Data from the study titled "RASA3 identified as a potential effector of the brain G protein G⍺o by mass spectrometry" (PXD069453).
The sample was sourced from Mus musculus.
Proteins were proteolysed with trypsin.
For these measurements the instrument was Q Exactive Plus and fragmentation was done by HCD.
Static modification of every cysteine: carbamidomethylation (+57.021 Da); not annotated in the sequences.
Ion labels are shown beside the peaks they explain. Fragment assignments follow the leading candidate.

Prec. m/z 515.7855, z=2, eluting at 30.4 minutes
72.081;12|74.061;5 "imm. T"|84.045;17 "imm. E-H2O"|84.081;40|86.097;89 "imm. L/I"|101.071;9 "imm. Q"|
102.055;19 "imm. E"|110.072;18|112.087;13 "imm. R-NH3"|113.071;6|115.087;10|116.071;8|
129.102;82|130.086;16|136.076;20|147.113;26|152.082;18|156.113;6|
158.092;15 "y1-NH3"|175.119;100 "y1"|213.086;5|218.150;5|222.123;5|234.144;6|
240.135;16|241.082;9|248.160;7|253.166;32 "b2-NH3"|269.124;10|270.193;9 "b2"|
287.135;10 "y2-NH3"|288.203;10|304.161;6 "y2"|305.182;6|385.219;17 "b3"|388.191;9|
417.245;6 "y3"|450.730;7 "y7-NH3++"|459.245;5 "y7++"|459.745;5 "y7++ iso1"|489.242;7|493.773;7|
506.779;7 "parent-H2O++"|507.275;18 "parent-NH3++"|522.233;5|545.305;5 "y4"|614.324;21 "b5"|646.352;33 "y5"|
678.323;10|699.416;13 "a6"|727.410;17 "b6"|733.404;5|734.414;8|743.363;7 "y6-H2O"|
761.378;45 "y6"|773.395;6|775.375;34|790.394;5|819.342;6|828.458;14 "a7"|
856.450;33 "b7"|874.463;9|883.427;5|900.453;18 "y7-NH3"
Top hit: IRDTQLER
How sure: almost certain
PTMs: none
Formula: C42H75N15O15
Monoisotopic mass: 1029.5567 Da
Explained intensity: 56%
Cleavages seen: 7 of 7
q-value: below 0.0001
Precursor neutral mass: 1029.556 Da
Residues whose order the peaks leave open: none